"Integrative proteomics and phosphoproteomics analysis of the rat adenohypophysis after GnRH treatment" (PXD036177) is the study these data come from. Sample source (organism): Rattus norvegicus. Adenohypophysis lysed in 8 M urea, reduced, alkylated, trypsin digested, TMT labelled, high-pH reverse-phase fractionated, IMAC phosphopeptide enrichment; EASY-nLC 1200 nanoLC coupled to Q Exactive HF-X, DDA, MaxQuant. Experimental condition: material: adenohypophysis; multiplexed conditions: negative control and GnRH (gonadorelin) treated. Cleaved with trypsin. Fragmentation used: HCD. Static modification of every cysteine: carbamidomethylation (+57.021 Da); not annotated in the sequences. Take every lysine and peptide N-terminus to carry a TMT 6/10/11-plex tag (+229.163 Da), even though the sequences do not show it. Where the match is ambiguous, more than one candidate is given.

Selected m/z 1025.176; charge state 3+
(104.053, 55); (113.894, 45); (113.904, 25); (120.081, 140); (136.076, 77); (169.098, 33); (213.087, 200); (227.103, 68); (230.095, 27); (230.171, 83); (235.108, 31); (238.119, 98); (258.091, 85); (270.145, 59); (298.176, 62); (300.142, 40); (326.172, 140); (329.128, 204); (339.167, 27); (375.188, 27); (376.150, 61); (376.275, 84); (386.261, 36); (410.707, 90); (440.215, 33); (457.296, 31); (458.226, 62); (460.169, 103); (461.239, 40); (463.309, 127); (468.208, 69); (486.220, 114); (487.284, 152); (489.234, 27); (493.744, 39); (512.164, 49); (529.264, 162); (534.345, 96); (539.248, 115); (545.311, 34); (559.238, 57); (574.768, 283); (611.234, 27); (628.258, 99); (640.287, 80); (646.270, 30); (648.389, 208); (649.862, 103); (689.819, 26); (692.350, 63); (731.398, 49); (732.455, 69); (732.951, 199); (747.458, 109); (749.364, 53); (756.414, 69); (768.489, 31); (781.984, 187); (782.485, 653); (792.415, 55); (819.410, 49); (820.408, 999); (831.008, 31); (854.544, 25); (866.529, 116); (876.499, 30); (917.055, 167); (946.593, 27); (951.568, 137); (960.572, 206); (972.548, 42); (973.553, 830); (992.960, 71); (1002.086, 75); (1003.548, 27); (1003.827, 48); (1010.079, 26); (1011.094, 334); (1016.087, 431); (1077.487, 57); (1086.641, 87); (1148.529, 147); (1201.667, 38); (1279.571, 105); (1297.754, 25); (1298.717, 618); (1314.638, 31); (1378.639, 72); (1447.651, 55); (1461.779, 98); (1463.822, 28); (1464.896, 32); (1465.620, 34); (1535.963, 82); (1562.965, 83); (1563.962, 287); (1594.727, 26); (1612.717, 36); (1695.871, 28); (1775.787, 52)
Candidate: DSLM(+15.99)GAPCAMVSFYPDIPEVNASK
How sure: confident
Monoisotopic mass: 3072.5012 Da; Bond coverage: 19 of 23; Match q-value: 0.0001; Order not shown by the fragments: D1-L3, P7-C8, S12-F13
Ions assigned:
104.053  imm(M)
120.081  imm(F)
136.076  imm(Y)
169.098  AP internal
213.087  PD internal
227.103  PE internal
230.095  PC-CO internal
230.171  tag ion
235.108  SF internal
258.091  PC internal
326.172  PDI internal
329.128  APC internal
376.150  YPD internal
376.275  y1
440.215  PEVN internal
460.169  PCAM internal
463.309  y2
487.284  y7^2
489.234  YPDI internal
534.345  y3
545.311  b3
559.238  PCAMV internal
646.270  PCAMVS internal
648.389  y4
649.862  y10^2
692.350  b4
731.398  y11^2
747.458  y5
749.364  b5
756.414  b6-CH4SO
792.415  a6
820.408  b6
876.499  y6
973.553  y7
1077.487  b8
1086.641  y8
1148.529  b9
1201.667  y9
1279.571  b10
1298.717  y10
1314.638  b11-CH4SO
1378.639  b11
1447.651  b12-H2O
1461.779  y11
1594.727  b13-H2O
1695.871  y13